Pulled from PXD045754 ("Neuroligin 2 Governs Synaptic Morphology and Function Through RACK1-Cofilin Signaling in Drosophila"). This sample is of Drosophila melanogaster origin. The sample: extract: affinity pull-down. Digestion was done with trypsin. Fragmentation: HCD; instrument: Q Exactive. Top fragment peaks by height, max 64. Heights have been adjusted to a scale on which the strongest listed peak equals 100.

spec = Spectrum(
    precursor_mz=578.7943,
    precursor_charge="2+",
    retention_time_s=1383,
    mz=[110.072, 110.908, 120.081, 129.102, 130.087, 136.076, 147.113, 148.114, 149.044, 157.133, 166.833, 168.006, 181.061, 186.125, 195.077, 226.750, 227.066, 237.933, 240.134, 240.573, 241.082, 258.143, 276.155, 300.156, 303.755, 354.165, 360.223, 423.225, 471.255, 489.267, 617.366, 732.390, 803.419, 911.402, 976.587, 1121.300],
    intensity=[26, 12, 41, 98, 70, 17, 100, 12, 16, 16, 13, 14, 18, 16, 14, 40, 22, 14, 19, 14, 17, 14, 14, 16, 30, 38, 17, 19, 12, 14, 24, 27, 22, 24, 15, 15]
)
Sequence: [Gln->pyro-Glu]-QELADKENVK
Match confidence: 0.99
Precursor error: -2.7 ppm
Bonds covered: 8 of 9
Protein match: Proteasome subunit alpha type-4 (Prosalpha3, P18053)
Location: 177-186
Neutral mass: 1155.574 Da
Residues the ladder does not order: Q1-E2
Fragment ions:
ion	m/z
y1	147.11
y3	360.22
y4	489.27
y5	617.37
y6	732.39
y7	803.42
b2	241.08
b3	354.17
b8	911.40
y1-H2O	129.10
y1-NH3	130.09
y4-H2O	471.26
internal KE-H2O	240.13
internal KE	258.14
internal LAD	300.16
y1 iso1	148.11